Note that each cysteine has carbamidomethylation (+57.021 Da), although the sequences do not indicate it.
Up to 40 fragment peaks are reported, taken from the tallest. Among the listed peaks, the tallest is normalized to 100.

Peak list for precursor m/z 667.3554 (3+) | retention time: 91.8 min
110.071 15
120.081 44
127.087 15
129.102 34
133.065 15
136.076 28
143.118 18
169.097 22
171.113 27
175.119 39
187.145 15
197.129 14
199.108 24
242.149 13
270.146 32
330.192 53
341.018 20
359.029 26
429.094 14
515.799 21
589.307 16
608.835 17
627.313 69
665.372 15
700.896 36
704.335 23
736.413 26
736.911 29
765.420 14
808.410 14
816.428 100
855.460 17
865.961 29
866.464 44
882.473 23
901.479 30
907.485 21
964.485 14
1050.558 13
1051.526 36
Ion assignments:
175.12 y1
515.80 y9++
608.84 y11++
665.37 y12++
700.90 y13++
736.41 y14++
816.43 y15++
865.96 y16++
901.48 y17++
199.11 b2
270.15 b3
171.11 a2
242.15 a3
110.07 imm(H)
736.91 y14++ isotope
866.46 y16++ isotope
Peptide: TPAVCAALGEPISARPHPR (very high, 99%)
Mods: only the fixed ones; Molecular formula: C86H142N28O25S; Bonds covered: 9 of 18; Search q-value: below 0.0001; Organism: Mycobacterium tuberculosis; Precursor neutral mass: 1999.044 Da; Stretches of unproven order: T1-P2, G9-E10, P11-P18

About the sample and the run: Biological source: Mycobacterium tuberculosis H37Rv. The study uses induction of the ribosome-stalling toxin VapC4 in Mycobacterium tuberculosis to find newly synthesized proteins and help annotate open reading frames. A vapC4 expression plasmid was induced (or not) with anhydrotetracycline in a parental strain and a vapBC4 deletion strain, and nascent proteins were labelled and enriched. Protein cleavage by trypsin. The spectra were recorded on Orbitrap Eclipse.